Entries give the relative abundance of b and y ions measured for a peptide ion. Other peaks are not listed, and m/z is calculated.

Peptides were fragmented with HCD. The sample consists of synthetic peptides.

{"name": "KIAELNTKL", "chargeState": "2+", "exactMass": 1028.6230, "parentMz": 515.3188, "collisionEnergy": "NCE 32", "mz_values": [132.102, 242.186, 260.197, 313.223, 361.245, 442.266, 475.287, 555.350, 588.372, 669.393, 717.414, 770.441, 788.451, 898.536, 901.535], "intensity_values": [5, 15, 27, 7, 15, 7, 17, 12, 17, 12, 12, 34, 100, 7, 41], "ann": ["y1", "b2", "y2", "b3", "y3", "b4", "y4", "b5", "y5", "b6", "y6", "b7", "y7", "b8", "y8"]}

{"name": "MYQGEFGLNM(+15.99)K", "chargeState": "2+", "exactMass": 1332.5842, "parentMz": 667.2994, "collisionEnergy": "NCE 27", "mz_values": [147.113, 294.148, 295.111, 363.186, 408.191, 423.170, 480.191, 520.247, 521.275, 578.297, 601.779, 609.234, 725.365, 756.302, 813.324, 854.408, 911.429, 926.408, 1039.488, 1202.551], "intensity_values": [4, 9, 35, 5, 23, 20, 5, 22, 7, 36, 18, 4, 39, 2, 1, 12, 100, 1, 42, 11], "ann": ["y1", "y2", "b2", "y6++", "y3", "b3", "b4", "y9++", "y4", "y5", "y10++", "b5", "y6", "b6", "b7", "y7", "y8", "b8", "y9", "y10"]}

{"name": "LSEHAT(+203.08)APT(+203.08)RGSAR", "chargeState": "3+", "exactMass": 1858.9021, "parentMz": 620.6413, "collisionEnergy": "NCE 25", "mz_values": [201.123, 467.225, 474.249, 509.767, 538.262, 661.831, 697.350, 765.879, 830.400, 873.916], "intensity_values": [6, 20, 19, 7, 25, 45, 100, 58, 31, 9], "ann": ["b2", "b4", "y7++", "y8++", "b5", "y9++", "y10++", "y11++", "y12++", "y13++"]}

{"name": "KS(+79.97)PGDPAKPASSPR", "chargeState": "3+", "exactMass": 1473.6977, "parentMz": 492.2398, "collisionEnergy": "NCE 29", "mz_values": [175.119, 296.101, 307.666, 331.631, 359.204, 371.714, 446.236, 455.759, 513.272, 517.273, 565.202, 590.309, 614.326, 673.809, 733.292, 742.421, 813.458, 861.387, 910.510, 1025.537], "intensity_values": [2, 10, 46, 1, 1, 9, 9, 45, 3, 10, 26, 28, 100, 2, 11, 4, 2, 5, 3, 1], "ann": ["y1", "b2", "y6++", "b6++", "y3", "y7++", "y4", "y9++", "y10++", "y5", "b5", "y12++", "y6", "y13++", "b7", "y7", "y8", "b8", "y9", "y10"]}

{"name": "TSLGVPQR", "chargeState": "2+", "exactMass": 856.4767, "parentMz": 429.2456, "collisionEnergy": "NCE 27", "mz_values": [175.119, 189.087, 250.153, 302.171, 335.206, 359.193, 400.230, 458.261, 499.299, 556.320, 669.404, 756.436], "intensity_values": [5, 28, 2, 1, 6, 9, 86, 3, 11, 100, 57, 9], "ann": ["y1", "b2", "y4++", "b3", "y6++", "b4", "y3", "b5", "y4", "y5", "y6", "y7"]}

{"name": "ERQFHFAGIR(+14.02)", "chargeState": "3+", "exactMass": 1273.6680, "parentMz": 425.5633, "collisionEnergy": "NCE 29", "mz_values": [189.135, 286.151, 289.176, 302.219, 349.672, 357.706, 359.240, 414.210, 423.206, 430.277, 458.725, 487.236, 561.278, 577.346, 698.337, 714.405], "intensity_values": [16, 5, 3, 2, 51, 10, 37, 16, 12, 100, 4, 5, 57, 94, 40, 4], "ann": ["y1", "b2", "y5++", "y2", "b5++", "y6++", "y3", "b3", "b6++", "y4", "b7++", "b8++", "b4", "y5", "b5", "y6"]}

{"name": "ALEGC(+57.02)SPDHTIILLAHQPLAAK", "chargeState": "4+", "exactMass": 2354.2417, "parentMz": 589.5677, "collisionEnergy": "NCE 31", "mz_values": [147.113, 185.128, 218.150, 289.187, 314.171, 382.724, 402.271, 418.243, 474.785, 499.324, 509.312, 531.327, 580.005, 587.869, 609.016, 627.382, 644.411, 662.359, 681.367, 694.935, 713.374, 724.381, 762.075, 763.464, 764.441, 820.978, 835.478, 869.504, 913.020, 948.562, 977.496, 993.035, 1021.546, 1061.647, 1174.731, 1407.694], "intensity_values": [33, 100, 25, 18, 5, 35, 3, 15, 13, 70, 5, 14, 31, 10, 33, 19, 3, 19, 69, 8, 7, 74, 2, 15, 54, 7, 43, 51, 29, 22, 5, 4, 5, 13, 9, 7], "ann": ["y1", "b2", "y2", "y3", "b3", "y7++", "y4", "y8++", "y9++", "y5", "y14+++", "y10++", "y16+++", "y11++", "y17+++", "y6", "y12++", "y18+++", "y19+++", "y13++", "b20+++", "y20+++", "y21+++", "y14++", "y7", "y15++", "y8", "y16++", "y17++", "y9", "b18++", "y18++", "y19++", "y10", "y11", "b13"]}

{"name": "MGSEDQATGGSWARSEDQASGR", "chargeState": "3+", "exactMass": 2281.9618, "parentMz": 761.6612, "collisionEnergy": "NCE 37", "mz_values": [175.119, 189.069, 232.140, 276.101, 319.172, 390.210, 405.144, 503.239, 518.268, 520.171, 538.758, 631.797, 633.295, 648.229, 675.313, 703.824, 732.335, 762.338, 782.859, 818.377, 849.370, 882.406, 939.920, 1004.441, 1047.957, 1076.468], "intensity_values": [19, 29, 6, 23, 8, 8, 5, 3, 94, 4, 8, 9, 16, 2, 6, 17, 70, 7, 100, 92, 29, 63, 38, 13, 8, 21], "ann": ["y1", "b2", "y2", "b3", "y3", "y4", "b4", "y9++", "y5", "b5", "y10++", "y11++", "y6", "b6", "y12++", "y13++", "y14++", "y7", "y15++", "y16++", "y8", "y17++", "y18++", "y19++", "y20++", "y21++"]}

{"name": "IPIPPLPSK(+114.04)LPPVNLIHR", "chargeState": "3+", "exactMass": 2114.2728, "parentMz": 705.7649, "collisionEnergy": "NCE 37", "mz_values": [175.119, 211.144, 312.178, 324.228, 421.281, 424.759, 425.262, 473.285, 538.346, 631.418, 634.392, 652.389, 742.938, 751.457, 848.510, 896.533, 945.563, 1057.641, 1058.647, 1484.870], "intensity_values": [14, 37, 4, 6, 6, 10, 8, 45, 6, 6, 3, 13, 5, 9, 46, 24, 100, 4, 8, 9], "ann": ["y1", "b2", "y2", "b3", "b4", "y7++", "y3", "y8++", "y4", "b6", "b11++", "y5", "y12++", "y6", "y7", "y15++", "y8", "b9", "y9", "y12"]}